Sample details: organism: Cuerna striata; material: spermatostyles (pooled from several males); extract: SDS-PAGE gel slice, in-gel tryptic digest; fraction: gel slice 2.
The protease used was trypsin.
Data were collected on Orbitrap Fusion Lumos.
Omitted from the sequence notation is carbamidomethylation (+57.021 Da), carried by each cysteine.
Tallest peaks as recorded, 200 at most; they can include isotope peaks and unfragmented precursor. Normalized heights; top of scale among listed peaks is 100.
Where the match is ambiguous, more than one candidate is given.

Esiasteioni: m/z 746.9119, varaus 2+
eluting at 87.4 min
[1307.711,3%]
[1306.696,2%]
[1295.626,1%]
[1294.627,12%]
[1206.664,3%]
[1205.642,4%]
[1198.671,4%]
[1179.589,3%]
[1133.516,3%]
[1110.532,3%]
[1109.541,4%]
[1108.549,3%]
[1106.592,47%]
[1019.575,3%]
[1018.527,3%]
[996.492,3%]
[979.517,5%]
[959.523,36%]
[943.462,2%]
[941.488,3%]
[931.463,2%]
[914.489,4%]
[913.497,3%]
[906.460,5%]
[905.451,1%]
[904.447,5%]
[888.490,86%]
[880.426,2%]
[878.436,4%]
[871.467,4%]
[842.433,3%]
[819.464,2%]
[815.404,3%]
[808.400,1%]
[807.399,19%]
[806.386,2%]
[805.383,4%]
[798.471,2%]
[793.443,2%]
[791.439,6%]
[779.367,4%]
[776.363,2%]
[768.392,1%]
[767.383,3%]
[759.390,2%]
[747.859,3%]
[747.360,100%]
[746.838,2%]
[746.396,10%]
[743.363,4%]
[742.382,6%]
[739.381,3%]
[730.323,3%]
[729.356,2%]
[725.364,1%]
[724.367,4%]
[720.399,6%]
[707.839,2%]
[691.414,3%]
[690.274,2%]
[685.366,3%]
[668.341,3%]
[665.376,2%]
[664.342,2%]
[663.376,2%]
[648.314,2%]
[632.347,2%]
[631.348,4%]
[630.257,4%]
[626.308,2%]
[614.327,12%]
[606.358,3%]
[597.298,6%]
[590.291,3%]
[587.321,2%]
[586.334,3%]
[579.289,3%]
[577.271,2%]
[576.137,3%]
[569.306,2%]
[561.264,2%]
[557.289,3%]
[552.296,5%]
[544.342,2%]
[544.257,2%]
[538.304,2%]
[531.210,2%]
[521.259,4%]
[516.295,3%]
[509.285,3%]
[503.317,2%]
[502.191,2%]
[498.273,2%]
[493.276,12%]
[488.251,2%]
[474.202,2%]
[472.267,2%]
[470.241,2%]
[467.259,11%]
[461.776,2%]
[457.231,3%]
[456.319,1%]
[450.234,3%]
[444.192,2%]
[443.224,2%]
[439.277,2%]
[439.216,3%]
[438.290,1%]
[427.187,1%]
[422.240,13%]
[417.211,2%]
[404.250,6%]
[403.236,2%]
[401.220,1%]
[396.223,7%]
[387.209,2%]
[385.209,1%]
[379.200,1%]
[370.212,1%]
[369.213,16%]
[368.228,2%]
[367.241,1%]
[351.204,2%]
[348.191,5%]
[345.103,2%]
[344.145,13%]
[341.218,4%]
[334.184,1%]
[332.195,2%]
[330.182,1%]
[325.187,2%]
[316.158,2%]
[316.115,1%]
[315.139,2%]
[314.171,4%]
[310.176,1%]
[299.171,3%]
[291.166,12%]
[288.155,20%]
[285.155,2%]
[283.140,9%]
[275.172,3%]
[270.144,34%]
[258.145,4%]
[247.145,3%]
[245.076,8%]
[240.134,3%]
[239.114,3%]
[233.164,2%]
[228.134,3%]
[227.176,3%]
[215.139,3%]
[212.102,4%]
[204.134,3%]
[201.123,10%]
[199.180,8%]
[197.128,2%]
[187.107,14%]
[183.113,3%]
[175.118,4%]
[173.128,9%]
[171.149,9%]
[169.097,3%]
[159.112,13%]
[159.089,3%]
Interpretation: SVTVFAPANLAFQK
P(correct): 99%
Alternative assignments: none close
Mods: none
Calculated mass: 1491.8086 Da
Precursor error: +0.5 ppm
Observed mass: 1491.809 Da
Order not shown by the fragments: S1-V2, Q13-K14
Peak annotations:
ion	m/z
y(2) +QK	275.172
y(3) +F	422.240
y(4) +A	493.276
y(5) +L	606.358
y(6) +N	720.399
y(7) +A	791.439
y(7)^2	396.223
y(8) +P	888.490
y(9) +A	959.523
y(10) +F	1106.592
y(12) +TV	1306.696
b(2) +SV	187.107
b(3) +T	288.155
y(2)-17	258.145
y(8)-17	871.467
b(2)-18	169.097
b(3)-18	270.144
b(4)-18	369.213
b(6)-18	587.321
a(2)	159.112
int VT-28	173.128
int VT-18	183.113
int VT	201.123
int NL	228.134
int APA	240.134
int VF	247.145
int PAN	283.140
int ANL	299.171
int TVF-18	330.182
int LAF	332.195
int TVF	348.191
int PANLA	467.259
int PANLAF	614.327